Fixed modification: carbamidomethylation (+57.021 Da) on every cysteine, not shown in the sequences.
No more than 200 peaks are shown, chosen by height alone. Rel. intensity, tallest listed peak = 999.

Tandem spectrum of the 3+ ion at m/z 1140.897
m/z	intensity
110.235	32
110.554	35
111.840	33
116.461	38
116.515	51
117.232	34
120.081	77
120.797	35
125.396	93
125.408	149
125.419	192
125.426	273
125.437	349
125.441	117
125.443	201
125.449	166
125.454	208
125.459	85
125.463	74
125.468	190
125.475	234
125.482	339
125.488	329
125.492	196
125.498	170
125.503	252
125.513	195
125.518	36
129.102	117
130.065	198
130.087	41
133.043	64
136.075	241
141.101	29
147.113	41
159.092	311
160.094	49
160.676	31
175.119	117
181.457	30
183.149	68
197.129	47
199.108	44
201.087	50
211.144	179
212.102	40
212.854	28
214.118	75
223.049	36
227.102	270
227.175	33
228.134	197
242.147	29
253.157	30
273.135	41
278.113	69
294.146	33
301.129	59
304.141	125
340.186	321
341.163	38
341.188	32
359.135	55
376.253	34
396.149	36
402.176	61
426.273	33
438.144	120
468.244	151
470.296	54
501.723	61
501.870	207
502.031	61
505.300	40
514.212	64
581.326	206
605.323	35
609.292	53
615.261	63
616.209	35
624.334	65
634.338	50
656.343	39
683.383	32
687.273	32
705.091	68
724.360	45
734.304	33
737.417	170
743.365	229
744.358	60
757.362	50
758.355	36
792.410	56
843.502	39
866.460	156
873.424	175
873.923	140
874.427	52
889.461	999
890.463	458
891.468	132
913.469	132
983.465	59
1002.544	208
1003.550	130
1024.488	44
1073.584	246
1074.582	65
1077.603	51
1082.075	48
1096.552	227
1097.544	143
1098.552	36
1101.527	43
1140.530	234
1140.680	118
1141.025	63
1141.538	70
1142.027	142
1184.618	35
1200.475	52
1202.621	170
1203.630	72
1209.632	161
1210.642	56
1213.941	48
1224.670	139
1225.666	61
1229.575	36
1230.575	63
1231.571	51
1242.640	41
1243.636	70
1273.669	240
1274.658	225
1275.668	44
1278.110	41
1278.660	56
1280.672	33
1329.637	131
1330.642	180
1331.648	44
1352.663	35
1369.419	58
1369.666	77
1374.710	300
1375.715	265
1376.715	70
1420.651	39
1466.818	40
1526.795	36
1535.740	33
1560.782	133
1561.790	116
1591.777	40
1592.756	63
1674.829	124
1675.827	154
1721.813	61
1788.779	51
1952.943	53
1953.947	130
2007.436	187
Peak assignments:
mz,ion
147.113,y1
376.253,y3
505.300,y4
253.157,y4++
634.338,y5
792.410,y7
889.461,y8
1002.544,y9
1073.584,y10
1202.621,y11
1273.669,y12
1374.710,y13
1560.782,y14
1674.829,y15
211.144,b2
340.186,b3
581.326,b5
737.417,b7
866.460,b8
1096.552,b10
1209.632,b11
1369.666,b12
129.102,y1-H2O
130.087,y1-NH3
1184.618,y11-H2O
183.149,a2
402.176,NWT internal
438.144,CYN internal
468.244,PELQ internal
514.212,PSAEE internal
615.261,PSAEET internal
624.334,PELQGV internal
133.043,Imm-C(cam)
136.075,Imm-Y
159.092,Imm-W
160.094,Imm-W iso1
341.188,b3 iso1
890.463,y8 iso1
891.468,y8 iso2
1003.550,y9 iso1
1074.582,y10 iso1
1203.630,y11 iso1
1210.642,b11 iso1
1375.715,y13 iso1
1376.715,y13 iso2
1561.790,y14 iso1
1675.827,y15 iso1
Best candidate: LPELQGVETELCYNVNWTAEALPSAEETKK selected as M+1
Confidence in the match: 90%
Calculated monoisotopic mass: 3418.6603 Da
Share of listed intensity explained: 40%
Observed mass: 3419.669 Da (M+1 peak)
Order not shown by the fragments: L1-P2, L4-Q5, G6-V7, T9-E10, Y13-V15, S24-A25, T28-K29

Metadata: Origin (species): Homo sapiens. Sample conditions: material: Burkitt lymphoma cells; extract: whole proteome; method: Q Exactive LC-MS/MS. Proteolysis was carried out with trypsin. For these spectra the fragmentation method was HCD.